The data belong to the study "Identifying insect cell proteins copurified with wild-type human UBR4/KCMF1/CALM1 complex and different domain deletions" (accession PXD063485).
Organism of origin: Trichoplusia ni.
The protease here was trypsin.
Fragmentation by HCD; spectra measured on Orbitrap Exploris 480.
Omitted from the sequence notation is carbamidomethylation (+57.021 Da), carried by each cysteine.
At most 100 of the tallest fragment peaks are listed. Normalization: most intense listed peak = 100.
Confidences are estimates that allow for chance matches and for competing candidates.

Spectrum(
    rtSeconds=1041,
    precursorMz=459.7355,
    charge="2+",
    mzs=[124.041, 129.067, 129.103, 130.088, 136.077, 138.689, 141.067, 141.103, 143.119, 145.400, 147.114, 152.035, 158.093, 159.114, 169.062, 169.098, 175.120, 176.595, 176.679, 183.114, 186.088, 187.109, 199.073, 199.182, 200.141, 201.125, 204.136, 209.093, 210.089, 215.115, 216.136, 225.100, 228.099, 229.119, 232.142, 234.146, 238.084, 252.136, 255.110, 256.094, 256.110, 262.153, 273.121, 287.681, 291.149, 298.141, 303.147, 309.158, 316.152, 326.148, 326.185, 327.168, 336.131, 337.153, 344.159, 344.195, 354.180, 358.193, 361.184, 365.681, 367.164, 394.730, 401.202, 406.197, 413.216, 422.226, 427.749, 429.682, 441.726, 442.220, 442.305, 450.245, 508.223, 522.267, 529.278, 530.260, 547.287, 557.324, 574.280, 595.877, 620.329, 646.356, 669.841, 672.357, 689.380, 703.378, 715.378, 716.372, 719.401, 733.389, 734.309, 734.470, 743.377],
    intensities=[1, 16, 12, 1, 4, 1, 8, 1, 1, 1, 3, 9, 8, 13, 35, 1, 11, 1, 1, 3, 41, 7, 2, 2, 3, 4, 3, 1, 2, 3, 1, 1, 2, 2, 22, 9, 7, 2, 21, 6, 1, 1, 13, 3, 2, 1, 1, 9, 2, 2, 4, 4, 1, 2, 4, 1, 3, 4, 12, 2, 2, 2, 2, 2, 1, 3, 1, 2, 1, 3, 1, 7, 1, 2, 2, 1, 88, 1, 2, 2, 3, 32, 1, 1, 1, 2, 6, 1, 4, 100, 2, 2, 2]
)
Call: GQSVSVEGR 0.99
Modified residues: none
Formula: C36H63N13O15
Precursor mass error: -0.2 ppm
Bond coverage: 6 of 8
Protein: Sin3 histone deacetylase corepressor complex component SDS3 isoform X1 (LOC113508796, A0A7E5X3A2)
Protein positions: 298-306
Order not shown by the fragments: G1-Q2, S5-V6
What each peak is:
- y7, 733.389
- y5, 547.287
- b2, 186.088
- b2-NH3, 169.062
- y6, 646.356
- y2, 232.142
- b3-H2O, 255.110
- SV-CO internal, 159.114
- b3, 273.121
- y3, 361.184
- y1, 175.120
- a2, 158.093
- SV internal, 187.109
- b3-NH3, 256.094
- y7-H2O, 715.378
- VE-CO internal, 201.125
- y7-H2O++, 358.193
- y3-NH3, 344.159
- y8-H2O++, 422.226
- b4-H2O, 354.180
- y2-NH3, 215.115
- VE internal, 229.119
- y5-H2O, 529.278
- SVE internal, 316.152
- SVE-H2O internal, 298.141
- y5-NH3, 530.260
- SV-H2O internal, 169.098